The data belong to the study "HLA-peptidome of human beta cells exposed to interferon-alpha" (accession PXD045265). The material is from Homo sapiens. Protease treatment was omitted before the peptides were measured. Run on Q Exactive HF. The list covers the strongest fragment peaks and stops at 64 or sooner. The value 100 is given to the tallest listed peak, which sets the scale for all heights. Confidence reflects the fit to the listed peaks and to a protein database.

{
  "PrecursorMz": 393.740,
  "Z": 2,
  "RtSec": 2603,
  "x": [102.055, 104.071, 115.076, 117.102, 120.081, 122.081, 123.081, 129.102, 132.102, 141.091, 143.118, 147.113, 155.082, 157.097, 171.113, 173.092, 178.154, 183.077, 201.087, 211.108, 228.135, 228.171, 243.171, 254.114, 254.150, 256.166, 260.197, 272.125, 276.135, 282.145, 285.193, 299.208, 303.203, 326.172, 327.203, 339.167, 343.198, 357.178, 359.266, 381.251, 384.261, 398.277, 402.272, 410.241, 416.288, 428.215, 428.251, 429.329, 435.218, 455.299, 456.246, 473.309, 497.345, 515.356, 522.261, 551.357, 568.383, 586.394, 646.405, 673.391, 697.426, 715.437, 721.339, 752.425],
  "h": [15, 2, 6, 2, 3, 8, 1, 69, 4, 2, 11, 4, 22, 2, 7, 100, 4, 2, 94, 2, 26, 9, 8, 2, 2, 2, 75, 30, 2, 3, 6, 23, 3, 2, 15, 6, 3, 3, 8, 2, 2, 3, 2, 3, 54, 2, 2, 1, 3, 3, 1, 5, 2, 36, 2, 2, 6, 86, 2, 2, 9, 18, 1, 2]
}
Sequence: AEAVGVKI
Posterior probability: 0.99
Share of listed intensity explained: 83%
Backbone bonds with an ion: 7 of 7
Taxon: Homo sapiens
Observed mass: 785.465 Da
Order not shown by the fragments: none
Ion assignments: 132.102 y1, 260.197 y2, 359.266 y3, 416.288 y4, 515.356 y5, 586.394 y6, 715.437 y7, 201.087 b2, 272.125 b3, 428.215 b5, 243.171 y2-NH3, 398.277 y4-H2O, 697.426 y7-H2O, 183.077 b2-H2O, 254.114 b3-H2O, 173.092 a2, 129.102 internal VG-CO, 143.118 internal AV-CO, 157.097 internal VG, 171.113 internal AV, 228.135 internal AVG, 228.171 internal VK, 256.166 internal VGV, 285.193 internal GVK, 327.203 internal AVGV, 357.178 internal EAVG, 384.261 internal VGVK, 102.055 imm E